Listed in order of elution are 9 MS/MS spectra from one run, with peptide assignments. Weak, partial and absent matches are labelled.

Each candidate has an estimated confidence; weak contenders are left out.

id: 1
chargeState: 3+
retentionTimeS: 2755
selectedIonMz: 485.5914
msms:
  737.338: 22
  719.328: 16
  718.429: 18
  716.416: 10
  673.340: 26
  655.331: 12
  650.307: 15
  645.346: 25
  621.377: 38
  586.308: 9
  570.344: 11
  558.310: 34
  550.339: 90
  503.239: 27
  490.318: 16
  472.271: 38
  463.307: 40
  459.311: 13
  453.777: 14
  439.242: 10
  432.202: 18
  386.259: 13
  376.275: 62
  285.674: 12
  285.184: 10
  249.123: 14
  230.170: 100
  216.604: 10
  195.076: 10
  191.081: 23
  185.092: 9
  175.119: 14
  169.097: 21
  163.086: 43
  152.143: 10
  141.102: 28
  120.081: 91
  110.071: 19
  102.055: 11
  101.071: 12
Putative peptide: RM[Oxidation]QAFSPASSK[TMT6plex]
Conf.: confident, 99%
Modifications: oxidation on M2 and a TMT 6/10/11-plex tag on K11
Cleavages seen: 8 of 10
Explained peaks: 101.07 is immonium Q; 120.08 is immonium F; 141.10 is PA-CO internal; 169.10 is PA internal; 185.09 is SP internal; 216.60 is b3 2+; 230.17 is tag ion; 376.28 is y1; 432.20 is b3; 439.24 is b4-CH4SO; 463.31 is y2; 503.24 is b4; 550.34 is y3; 586.31 is b5-CH4SO; 621.38 is y4; 650.31 is b5; 673.34 is b6-CH4SO; 718.43 is y5; 719.33 is b6-H2O; 737.34 is b6

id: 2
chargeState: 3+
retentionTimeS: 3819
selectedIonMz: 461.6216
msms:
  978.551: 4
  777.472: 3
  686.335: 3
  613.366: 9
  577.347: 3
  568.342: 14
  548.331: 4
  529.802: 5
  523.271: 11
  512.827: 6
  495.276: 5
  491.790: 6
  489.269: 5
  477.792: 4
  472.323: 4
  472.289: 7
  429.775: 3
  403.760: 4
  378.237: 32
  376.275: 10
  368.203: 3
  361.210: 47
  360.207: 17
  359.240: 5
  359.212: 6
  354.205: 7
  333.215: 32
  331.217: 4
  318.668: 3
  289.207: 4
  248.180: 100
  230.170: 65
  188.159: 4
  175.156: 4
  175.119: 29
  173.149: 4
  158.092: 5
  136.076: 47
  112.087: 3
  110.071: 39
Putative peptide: [TMT6plex]-Q[Deamidated]HK[TMT6plex]ELLR
Conf.: likely, 65%
Other contenders: something else - unlikely, 35%
Explained peaks: 110.07 is immonium H; 112.09 is immonium R-NH3; 158.09 is y1-NH3; 175.12 is y1; 230.17 is tag ion; 331.22 is a1; 359.21 is b1; 491.79 is b4 2+; 512.83 is y6 2+; 548.33 is b5 2+

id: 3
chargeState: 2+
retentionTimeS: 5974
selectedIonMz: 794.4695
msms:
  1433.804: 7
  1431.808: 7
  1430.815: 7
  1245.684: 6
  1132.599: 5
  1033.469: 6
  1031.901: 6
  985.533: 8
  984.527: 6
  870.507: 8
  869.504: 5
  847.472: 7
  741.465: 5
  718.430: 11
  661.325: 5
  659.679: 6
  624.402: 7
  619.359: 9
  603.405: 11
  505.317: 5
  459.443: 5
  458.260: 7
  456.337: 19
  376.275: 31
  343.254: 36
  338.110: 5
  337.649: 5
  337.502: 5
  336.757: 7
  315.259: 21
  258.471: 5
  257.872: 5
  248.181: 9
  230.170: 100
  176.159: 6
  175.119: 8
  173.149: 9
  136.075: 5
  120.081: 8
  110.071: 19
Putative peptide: [TMT6plex]-ILFHEVNEK[TMT6plex] selected as M+1
Conf.: confident, 99%
Modifications: a TMT 6/10/11-plex tag on the N-terminus and a TMT 6/10/11-plex tag on K9
Cleavages seen: 8 of 8
Explained peaks: 110.07 is immonium H; 120.08 is immonium F; 230.17 is tag ion; 315.26 is a1; 343.25 is b1; 376.28 is y1; 456.34 is b2; 505.32 is y2; 603.41 is b3; 619.36 is y3; 718.43 is y4; 847.47 is y5; 869.50 is b5; 870.51 is b5 13C; 984.53 is y6; 985.53 is y6 13C

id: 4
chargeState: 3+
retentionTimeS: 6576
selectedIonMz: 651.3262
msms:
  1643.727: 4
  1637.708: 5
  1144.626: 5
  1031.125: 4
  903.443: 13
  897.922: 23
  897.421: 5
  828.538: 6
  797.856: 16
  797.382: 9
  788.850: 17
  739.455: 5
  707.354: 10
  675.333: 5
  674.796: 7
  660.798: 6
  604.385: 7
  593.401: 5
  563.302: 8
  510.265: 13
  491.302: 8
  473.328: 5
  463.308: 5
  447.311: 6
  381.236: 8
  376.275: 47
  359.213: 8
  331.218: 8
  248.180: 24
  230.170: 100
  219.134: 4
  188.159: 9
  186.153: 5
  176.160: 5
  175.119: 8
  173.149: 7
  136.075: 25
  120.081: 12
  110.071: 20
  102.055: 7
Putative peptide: [TMT6plex]-ESFNPETYELDK[TMT6plex] with a sodium ion in place of a proton (+21.982 Da) (unlocalised)
Conf.: probable, 90%
Explained peaks: 102.06 is immonium E; 120.08 is immonium F; 136.08 is immonium Y; 230.17 is tag ion; 331.22 is a1; 359.21 is b1; 376.28 is y1; 491.30 is y2; 510.27 is y6 2+; 604.39 is y3; 707.35 is b4; 797.38 is y11 2+

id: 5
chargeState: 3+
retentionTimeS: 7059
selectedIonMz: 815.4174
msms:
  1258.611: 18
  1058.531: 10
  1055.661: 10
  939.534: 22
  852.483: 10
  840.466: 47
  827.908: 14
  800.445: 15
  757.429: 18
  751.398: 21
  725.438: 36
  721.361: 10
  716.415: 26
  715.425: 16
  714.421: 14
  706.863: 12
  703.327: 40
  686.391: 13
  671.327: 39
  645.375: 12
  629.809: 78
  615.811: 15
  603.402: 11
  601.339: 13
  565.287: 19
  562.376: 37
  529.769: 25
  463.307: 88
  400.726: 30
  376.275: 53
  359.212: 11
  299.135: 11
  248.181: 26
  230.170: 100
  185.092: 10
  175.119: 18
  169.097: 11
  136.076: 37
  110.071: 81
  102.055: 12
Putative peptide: [TMT6plex]-LRGEDEEAEM[Oxidation]VVDYVSK[TMT6plex] selected as M+1
Conf.: confident, 99%
Modifications: a TMT 6/10/11-plex tag on the N-terminus, oxidation on M10 and a TMT 6/10/11-plex tag on K17
Cleavages seen: 11 of 16
Explained peaks: 102.06 is immonium E; 136.08 is immonium Y; 230.17 is tag ion; 376.28 is y1; 400.73 is b5 2+; 463.31 is y2; 529.77 is b7 2+; 562.38 is y3; 565.29 is b8 2+; 629.81 is b9 2+; 703.33 is b10 2+; 725.44 is y4; 800.45 is b5; 840.47 is y5; 939.53 is y6; 1058.53 is b7; 1258.61 is b9

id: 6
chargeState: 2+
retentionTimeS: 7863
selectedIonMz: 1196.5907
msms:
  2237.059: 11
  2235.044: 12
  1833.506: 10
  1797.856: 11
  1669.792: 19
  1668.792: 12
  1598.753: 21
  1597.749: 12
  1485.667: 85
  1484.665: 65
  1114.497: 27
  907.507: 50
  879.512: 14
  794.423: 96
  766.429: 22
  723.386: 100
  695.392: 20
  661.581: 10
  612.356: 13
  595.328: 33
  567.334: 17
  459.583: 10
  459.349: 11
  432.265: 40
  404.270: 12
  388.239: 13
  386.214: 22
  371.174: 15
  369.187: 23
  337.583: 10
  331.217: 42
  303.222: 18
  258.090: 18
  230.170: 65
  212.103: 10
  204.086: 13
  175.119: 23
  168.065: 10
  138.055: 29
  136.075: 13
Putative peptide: [TMT6plex]-TTYQALPC[Carbamidomethyl]LPSMYSYPNR selected as M+1
Conf.: confident, 99%
Modifications: a TMT 6/10/11-plex tag on the N-terminus and carbamidomethylation on C8
Cleavages seen: 9 of 17
Explained peaks: 136.08 is immonium Y; 175.12 is y1; 212.10 is PN internal; 230.17 is tag ion; 258.09 is PC[Carbamidomethyl] internal; 303.22 is a1; 331.22 is b1; 369.19 is y3-NH3; 371.17 is LPC[Carbamidomethyl] internal; 386.21 is y3; 404.27 is a2; 432.27 is b2; 567.33 is a3; 595.33 is b3; 695.39 is a4; 723.39 is b4; 766.43 is a5; 794.42 is b5; 879.51 is a6; 907.51 is b6; 1114.50 is y9; 1484.67 is y12; 1485.67 is y12 13C; 1597.75 is y13; 1598.75 is y13 13C; 1668.79 is y14; 1669.79 is y14 13C

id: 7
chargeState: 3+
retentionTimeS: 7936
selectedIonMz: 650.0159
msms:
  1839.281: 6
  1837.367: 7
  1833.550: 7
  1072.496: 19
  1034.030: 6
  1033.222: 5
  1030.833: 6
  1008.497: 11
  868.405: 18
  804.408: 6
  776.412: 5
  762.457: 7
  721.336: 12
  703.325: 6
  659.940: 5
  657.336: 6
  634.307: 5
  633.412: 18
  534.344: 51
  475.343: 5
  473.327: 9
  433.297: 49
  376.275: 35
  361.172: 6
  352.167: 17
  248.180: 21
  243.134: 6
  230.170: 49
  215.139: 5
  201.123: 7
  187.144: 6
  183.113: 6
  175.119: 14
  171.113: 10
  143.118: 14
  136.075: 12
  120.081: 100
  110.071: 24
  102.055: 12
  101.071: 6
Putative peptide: [TMT6plex]-EM[Oxidation]QSFFGLEVTGK[TMT6plex] selected as M+1
Conf.: confident, 99%
Modifications: a TMT 6/10/11-plex tag on the N-terminus, oxidation on M2 and a TMT 6/10/11-plex tag on K13
Cleavages seen: 9 of 12
Explained peaks: 101.07 is immonium Q; 102.06 is immonium E; 120.08 is immonium F; 143.12 is GL-CO internal; 171.11 is GL internal; 183.11 is VT-H2O internal; 201.12 is VT internal; 215.14 is LE-CO internal; 230.17 is tag ion; 243.13 is LE internal; 352.17 is FFG internal; 376.28 is y1; 433.30 is y2; 534.34 is y3; 633.41 is y4; 634.31 is b3; 657.34 is b4-CH4SO; 703.33 is b4-H2O; 721.34 is b4; 762.46 is y5; 804.41 is b5-CH4SO; 868.41 is b5; 1008.50 is b7-CH4SO; 1072.50 is b7

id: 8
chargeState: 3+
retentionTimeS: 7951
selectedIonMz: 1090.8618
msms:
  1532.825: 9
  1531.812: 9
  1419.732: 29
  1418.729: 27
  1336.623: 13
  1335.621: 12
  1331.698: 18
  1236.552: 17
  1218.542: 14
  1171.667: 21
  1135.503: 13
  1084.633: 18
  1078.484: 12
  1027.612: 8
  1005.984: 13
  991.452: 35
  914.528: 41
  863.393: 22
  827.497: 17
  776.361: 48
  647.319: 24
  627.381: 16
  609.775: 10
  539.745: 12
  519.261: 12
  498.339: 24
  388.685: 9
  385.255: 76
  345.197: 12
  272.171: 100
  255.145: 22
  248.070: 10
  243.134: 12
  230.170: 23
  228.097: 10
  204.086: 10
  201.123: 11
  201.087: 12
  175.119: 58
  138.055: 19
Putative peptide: [TMT6plex]-DSSQESQSGTVSDAELSC[Carbamidomethyl]SGISSLEILPR selected as M+2
Conf.: confident, 99%
Modifications: a TMT 6/10/11-plex tag on the N-terminus and carbamidomethylation on C18
Cleavages seen: 23 of 28
Explained peaks: 175.12 is y1; 201.09 is AE internal; 201.12 is TV internal; 230.17 is tag ion; 243.13 is EL internal; 248.07 is SC[Carbamidomethyl] internal; 255.15 is y2-NH3; 272.17 is y2; 345.20 is b1; 385.26 is y3; 498.34 is y4; 519.26 is b3; 627.38 is y5; 647.32 is b4; 776.36 is b5; 827.50 is y7; 863.39 is b6; 914.53 is y8; 991.45 is b7; 1027.61 is y9; 1078.48 is b8; 1084.63 is y10; 1135.50 is b9; 1171.67 is y11; 1218.54 is b10-H2O; 1236.55 is b10; 1331.70 is y12; 1335.62 is b11; 1336.62 is b11 13C; 1418.73 is y13; 1419.73 is y13 13C; 1531.81 is y14; 1532.83 is y14 13C

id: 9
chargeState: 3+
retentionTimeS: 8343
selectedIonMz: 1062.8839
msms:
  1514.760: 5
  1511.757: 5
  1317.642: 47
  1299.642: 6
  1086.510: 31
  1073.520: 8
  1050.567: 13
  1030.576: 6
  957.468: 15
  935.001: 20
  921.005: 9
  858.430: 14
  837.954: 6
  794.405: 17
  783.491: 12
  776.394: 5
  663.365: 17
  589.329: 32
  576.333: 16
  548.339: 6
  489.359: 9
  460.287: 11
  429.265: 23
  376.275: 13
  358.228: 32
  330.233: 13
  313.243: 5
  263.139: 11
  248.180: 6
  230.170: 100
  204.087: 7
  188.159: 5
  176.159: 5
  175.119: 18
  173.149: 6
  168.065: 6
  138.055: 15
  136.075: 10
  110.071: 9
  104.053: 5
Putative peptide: [TMT6plex]-QAFSMYEPGSALK[TMT6plex]PFGGTPGDELATR selected as M+1
Conf.: confident, 99%
Modifications: a TMT 6/10/11-plex tag on the N-terminus and a TMT 6/10/11-plex tag on K13
Cleavages seen: 14 of 25
Explained peaks: 104.05 is immonium M; 136.08 is immonium Y; 175.12 is y1; 230.17 is tag ion; 330.23 is a1; 358.23 is b1; 429.27 is b2; 460.29 is y4; 548.34 is a3; 576.33 is b3; 589.33 is y5; 663.37 is b4; 776.39 is b5-H2O; 783.49 is PGSALK[TMT6plex] internal; 794.41 is b5; 837.95 is y14 2+; 858.43 is y8; 921.01 is y16-H2O 2+; 935.00 is b13 2+; 957.47 is b6; 1050.57 is y19 2+; 1073.52 is y11; 1086.51 is b7; 1299.64 is y13-H2O; 1317.64 is y13

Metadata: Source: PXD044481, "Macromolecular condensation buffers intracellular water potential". The sample originates from Mus musculus. Conditions of this sample: material: primary lung fibroblasts; tmt channels: control, hypoosmotic, hyperosmotic, low temperature, high temperature (duplicates) mixed in one run. The sample was digested using trypsin. Mass spectrometer: Q Exactive. Fragmentation method: HCD.